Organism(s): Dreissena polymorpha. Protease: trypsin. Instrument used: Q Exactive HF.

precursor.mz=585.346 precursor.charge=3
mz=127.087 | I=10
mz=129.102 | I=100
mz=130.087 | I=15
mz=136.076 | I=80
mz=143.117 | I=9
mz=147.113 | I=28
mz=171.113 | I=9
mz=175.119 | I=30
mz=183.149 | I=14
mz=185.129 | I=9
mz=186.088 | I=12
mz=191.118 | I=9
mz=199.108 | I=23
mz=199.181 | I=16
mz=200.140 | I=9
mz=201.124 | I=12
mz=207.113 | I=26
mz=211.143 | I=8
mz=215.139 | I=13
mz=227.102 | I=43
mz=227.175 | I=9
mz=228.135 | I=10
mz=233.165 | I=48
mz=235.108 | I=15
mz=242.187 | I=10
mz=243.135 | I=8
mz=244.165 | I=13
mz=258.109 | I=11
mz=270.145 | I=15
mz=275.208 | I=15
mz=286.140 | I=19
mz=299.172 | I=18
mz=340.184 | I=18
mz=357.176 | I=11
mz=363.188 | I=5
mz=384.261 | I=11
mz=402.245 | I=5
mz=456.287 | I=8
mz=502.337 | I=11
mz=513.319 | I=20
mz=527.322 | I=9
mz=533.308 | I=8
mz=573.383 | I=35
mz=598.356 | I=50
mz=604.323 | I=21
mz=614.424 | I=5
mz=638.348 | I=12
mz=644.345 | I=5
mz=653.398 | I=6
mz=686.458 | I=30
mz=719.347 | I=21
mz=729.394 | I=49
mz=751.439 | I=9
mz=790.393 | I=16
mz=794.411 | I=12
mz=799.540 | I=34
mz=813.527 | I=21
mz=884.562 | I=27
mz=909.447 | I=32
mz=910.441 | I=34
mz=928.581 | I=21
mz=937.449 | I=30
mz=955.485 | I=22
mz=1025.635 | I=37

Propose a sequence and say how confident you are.
KLVDAAMPELLANIKK, 99%

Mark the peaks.
147.113 = y1, 275.208 = y2, 502.337 = y4, 686.458 = y6, 799.540 = y7, 928.581 = y8, 1025.635 = y9, 513.319 = y9++, 242.187 = b2, 456.287 = b4, 527.322 = b5, 598.356 = b6, 729.394 = b7, 955.485 = b9, 129.102 = y1-H2O, 130.087 = y1-NH3, 258.109 = internal-DAA, 286.140 = internal-VDA, 299.172 = internal-LAN, 340.184 = internal-PEL, 357.176 = internal-VDAA, 638.348 = internal-PELLAN

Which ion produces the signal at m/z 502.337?
The signal at m/z 502.337 is annotated y4: the last 4 residues (NIKK), charge 1+.

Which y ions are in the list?
y1, y2, y4, y6, y7, y8 and y9.

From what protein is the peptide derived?
Malate dehydrogenase (DPMN_015917, A0A9D4S426), residues 314 to 329.